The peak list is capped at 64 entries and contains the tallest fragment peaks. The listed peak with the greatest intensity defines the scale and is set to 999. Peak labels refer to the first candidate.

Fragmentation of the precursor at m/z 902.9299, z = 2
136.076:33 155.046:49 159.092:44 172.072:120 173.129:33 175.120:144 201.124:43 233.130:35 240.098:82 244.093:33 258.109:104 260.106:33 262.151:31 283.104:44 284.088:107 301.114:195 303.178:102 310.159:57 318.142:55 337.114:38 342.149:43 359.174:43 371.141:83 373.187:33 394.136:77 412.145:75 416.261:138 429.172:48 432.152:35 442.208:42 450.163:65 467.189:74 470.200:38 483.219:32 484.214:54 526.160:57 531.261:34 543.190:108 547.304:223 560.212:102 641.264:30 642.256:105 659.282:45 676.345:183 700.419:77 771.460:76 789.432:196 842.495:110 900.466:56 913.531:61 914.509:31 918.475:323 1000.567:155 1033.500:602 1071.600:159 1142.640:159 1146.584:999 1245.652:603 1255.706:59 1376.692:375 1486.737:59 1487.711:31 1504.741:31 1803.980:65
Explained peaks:
155.046	b2-NH3
172.072	b2
175.120	y1
240.098	int EQ-H2O
244.093	int NE
258.109	int EQ
260.106	int QM
283.104	b3-H2O
284.088	b3-NH3
301.114	b3
303.178	y2
359.174	int QMV
412.145	b4-NH3
416.261	y3
429.172	b4
543.190	b5-NH3
547.304	y4
560.212	b5
641.264	b6-H2O
642.256	b6-NH3
659.282	b6
676.345	y5
789.432	y6
900.466	y7-H2O
918.475	y7
1033.500	y8
1146.584	y9
1245.652	y10
1376.692	y11
1486.737	y12-H2O
1487.711	y12-NH3
1504.741	y12
Sequence: GNEQMVLDELEMLQR
Conf.: 99%
Elemental formula: C74H125N21O27S2
Bond coverage: 13 of 14
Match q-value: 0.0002
Protein's organism: Sordaria macrospora
Neutral mass: 1803.845 Da

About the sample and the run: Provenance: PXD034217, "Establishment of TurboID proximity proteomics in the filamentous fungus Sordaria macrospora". The analysed material came from Sordaria macrospora. Sample conditions: material: mycelium; medium: Sordaria Westergaard's medium with 50 nM biotin and 40 mg/L arginine; time: 4 days growth; treatment: biotin boost 10 µM, 30 min; extract: biotin affinity purification (Strep-Tactin). Protein cleavage by trypsin. For these measurements the instrument was Q Exactive HF. Processing: isotope clusters collapsed and converted to charge 1; other peaks left as measured.